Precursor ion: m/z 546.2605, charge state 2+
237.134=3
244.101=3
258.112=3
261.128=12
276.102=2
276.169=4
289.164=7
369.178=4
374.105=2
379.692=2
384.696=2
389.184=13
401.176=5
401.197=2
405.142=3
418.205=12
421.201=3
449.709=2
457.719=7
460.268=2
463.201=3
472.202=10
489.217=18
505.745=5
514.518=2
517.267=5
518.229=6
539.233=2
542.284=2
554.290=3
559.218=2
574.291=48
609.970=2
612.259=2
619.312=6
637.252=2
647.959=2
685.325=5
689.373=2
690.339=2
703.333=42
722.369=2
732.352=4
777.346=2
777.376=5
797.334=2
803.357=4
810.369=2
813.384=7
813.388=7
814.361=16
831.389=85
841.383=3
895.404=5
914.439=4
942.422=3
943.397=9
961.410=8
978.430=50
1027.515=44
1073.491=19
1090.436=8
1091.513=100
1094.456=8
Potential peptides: {"IM(ox)QEGVENR": 0.99}
Modified residues: oxidation on M2
Formula: C43H74N14O17S
Calculated mass: 1090.5077 Da
Bond coverage: 7 of 8
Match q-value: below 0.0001
Protein: Alanine--glyoxylate transaminase (Amuc_0703, B2UQ05)
Location: 253-261
Protein's organism: Akkermansia muciniphila
Order not fixed by the main ion series: N8-R9
Interpreted peaks:
237.134=3 none
244.101=3 none
258.112=3 none
261.128=12 b2
276.102=2 int. M(ox)Q
276.169=4 none
289.164=7 y2
369.178=4 none
374.105=2 none
379.692=2 none
384.696=2 none
389.184=13 b3
401.176=5 y3-NH3
401.197=2 none
405.142=3 int. M(ox)QE
418.205=12 y3
421.201=3 none
449.709=2 none
457.719=7 none
460.268=2 none
463.201=3 none
472.202=10 none
489.217=18 none
505.745=5 none
514.518=2 none
517.267=5 y4
518.229=6 b4
539.233=2 none
542.284=2 none
554.290=3 none
559.218=2 none
574.291=48 y5
609.970=2 none
612.259=2 none
619.312=6 none
637.252=2 none
647.959=2 none
685.325=5 y6-H2O
689.373=2 none
690.339=2 none
703.333=42 y6
722.369=2 none
732.352=4 none
777.346=2 none
777.376=5 none
797.334=2 none
803.357=4 b7
810.369=2 none
813.384=7 y7-H2O
813.388=7 none
814.361=16 y7-NH3
831.389=85 y7
841.383=3 none
895.404=5 none
914.439=4 none
942.422=3 none
943.397=9 none
961.410=8 y8-NH3
978.430=50 y8
1027.515=44 none
1073.491=19 none
1090.436=8 none
1091.513=100 precursor
1094.456=8 none

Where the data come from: The sample was taken from Akkermansia muciniphila ATCC BAA-835. Sample details: strain: ATCC BAA-835; treatment: monoculture; medium: BHI base medium; material: cell pellet; time: 24 h. Digestion of the proteins employed trypsin. Instrument: timsTOF Pro.